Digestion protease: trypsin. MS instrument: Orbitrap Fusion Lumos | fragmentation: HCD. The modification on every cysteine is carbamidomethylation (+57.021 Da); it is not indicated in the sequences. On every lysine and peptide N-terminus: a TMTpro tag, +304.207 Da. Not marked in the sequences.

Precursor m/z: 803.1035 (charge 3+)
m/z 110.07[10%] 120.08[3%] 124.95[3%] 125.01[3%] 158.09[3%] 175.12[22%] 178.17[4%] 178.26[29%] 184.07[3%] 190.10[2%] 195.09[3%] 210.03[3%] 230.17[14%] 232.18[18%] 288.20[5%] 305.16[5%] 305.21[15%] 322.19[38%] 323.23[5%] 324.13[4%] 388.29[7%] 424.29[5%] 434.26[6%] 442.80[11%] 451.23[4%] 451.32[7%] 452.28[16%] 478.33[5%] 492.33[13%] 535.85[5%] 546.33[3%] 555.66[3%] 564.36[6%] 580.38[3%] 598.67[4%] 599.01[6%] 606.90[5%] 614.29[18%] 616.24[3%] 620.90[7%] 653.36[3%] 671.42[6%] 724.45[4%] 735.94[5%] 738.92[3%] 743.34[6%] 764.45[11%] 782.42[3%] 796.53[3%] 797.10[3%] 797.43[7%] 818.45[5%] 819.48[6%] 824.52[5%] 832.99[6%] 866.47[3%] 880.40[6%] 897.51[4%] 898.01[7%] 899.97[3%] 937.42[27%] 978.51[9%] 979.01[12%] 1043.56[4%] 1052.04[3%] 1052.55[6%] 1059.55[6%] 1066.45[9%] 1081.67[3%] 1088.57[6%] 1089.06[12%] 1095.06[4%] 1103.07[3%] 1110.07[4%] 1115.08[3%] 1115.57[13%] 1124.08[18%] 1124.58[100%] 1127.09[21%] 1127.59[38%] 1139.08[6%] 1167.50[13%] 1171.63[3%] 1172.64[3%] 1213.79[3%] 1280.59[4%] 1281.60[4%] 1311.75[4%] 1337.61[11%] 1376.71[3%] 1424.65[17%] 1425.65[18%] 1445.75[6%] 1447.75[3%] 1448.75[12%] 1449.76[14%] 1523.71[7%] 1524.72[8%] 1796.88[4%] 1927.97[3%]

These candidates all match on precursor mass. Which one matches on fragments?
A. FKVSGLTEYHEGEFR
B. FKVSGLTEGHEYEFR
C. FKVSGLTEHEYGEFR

FKVSGLTEGHEYEFR, listed as B.

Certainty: 0.99
Fragment annotation:
110.07 Imm-H
120.08 Imm-F
158.09 y1-NH3+
175.12 y1+
305.16 y2-NH3+
305.21 whole tag
322.19 y2+
324.13 internal-EGH
424.29 a1+
442.80 b2++
451.23 y3+
452.28 b1+
492.33 b3++
535.85 b4++
564.36 b5++
614.29 y4+
620.90 b6++
671.42 b7++
735.94 b8++
743.34 y5+
764.45 b9++
797.10 prec-H2O+++
797.43 prec-NH3+++
832.99 b10++
880.40 y6+
897.51 b11++
898.01 b11++ M+1
937.42 y7+
978.51 y14++
979.01 y14++ M+1
1043.56 b13++
1066.45 y8+
1167.50 y9+
1280.59 y10+
1281.60 y10+ M+1
1337.61 y11+
1424.65 y12+
1425.65 y12+ M+1
1523.71 y13+
1524.72 y13+ M+1